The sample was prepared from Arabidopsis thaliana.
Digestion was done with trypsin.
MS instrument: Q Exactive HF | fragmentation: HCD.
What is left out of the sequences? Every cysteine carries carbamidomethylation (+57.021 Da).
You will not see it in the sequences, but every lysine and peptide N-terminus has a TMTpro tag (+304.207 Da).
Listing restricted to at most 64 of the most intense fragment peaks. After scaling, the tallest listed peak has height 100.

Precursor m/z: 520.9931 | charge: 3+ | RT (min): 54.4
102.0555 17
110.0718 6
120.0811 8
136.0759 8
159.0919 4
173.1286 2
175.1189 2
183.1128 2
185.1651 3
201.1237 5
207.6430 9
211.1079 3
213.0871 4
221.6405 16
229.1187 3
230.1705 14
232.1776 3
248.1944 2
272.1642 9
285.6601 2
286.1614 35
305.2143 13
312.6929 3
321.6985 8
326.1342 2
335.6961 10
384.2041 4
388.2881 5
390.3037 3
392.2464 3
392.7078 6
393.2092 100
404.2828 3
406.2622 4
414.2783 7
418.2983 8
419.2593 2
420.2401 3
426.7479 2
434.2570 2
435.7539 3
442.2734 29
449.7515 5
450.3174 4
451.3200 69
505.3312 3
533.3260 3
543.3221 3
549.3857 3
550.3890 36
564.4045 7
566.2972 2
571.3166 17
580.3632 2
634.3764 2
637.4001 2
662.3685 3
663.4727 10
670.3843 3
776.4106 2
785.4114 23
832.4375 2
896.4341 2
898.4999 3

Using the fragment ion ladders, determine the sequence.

The neutral mass calculated from the precursor m/z 520.9931 and charge 3+ is 1559.957 Da.

The y series is read from the C-terminus and starts from water plus a proton (19.018):
y1 451.3200: +432.3022 = K(+304.21)
y2 550.3890: +99.0690 = V
y3 663.4727: +113.0837 = L/I
Subtracting the last y ion from MH+: 897.49 = a stretch that the mass alone does not identify

b ladder (N-terminus first), start = proton (1.007):
b1 442.2734: +441.2661 = H with the terminal +304.21
b2 571.3166: +129.0432 = E
b3 670.3843: +99.0677 = V
b4 785.4114: +115.0271 = D
b5 898.4999: +113.0885 = L/I
Whole peptide (MH+, less water) minus the last b ion: 644.45 = a stretch that the mass alone does not identify

The matched peptide reads HEVDLLVK and has a calculated mass of 1559.953 Da. These steps cannot tell L from I.

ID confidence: 0.99
Identified fragments:
102.0555 → imm E
110.0718 → imm H
201.1237 → internal EV-CO
211.1079 → internal EV-H2O
221.6405 → b1++
229.1187 → internal EV
286.1614 → b2++
305.2143 → intact tag
335.6961 → b3++
384.2041 → b4-H2O++
393.2092 → b4++
414.2783 → a1
442.2734 → b1
449.7515 → b5++
451.3200 → y1
543.3221 → a2
550.3890 → y2
571.3166 → b2
663.4727 → y3
670.3843 → b3
785.4114 → b4
898.4999 → b5